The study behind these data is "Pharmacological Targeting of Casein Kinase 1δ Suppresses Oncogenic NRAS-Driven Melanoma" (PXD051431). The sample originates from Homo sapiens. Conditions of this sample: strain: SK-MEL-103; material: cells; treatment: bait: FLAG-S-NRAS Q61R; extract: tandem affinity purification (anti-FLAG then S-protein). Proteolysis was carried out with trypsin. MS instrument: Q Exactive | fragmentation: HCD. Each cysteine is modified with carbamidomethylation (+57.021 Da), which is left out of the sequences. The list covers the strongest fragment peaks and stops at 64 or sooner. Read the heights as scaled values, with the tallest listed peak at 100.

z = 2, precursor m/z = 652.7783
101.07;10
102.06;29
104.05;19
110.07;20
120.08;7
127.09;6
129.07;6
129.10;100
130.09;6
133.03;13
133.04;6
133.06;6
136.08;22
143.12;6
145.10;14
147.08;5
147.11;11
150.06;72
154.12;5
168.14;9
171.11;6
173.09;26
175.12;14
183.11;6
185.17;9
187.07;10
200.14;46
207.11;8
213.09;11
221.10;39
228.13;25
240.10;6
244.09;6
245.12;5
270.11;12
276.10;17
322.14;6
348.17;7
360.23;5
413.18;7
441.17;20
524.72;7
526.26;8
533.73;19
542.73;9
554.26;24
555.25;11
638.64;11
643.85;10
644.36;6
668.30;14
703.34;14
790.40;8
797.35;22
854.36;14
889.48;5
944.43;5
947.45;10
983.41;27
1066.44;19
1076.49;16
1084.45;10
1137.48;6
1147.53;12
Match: SSEHINEGETAM [0.99]
Modifications: none; Error: +5.4 ppm; Bond coverage: 8 of 11; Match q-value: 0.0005; Species: Homo sapiens; Neutral mass: 1303.542 Da
Marked peaks:
immonium E	102.06
immonium M	104.05
immonium H	110.07
a2	147.08
y1	150.06
y2	221.10
y3	322.14
a4	413.18
b4	441.17
a5	526.26
b10-H2O^2	533.73
b10^2	542.73
b5	554.26
b6	668.30
b7	797.35
b8	854.36
b9	983.41
b10-H2O	1066.44
b10	1084.45
b11-H2O	1137.48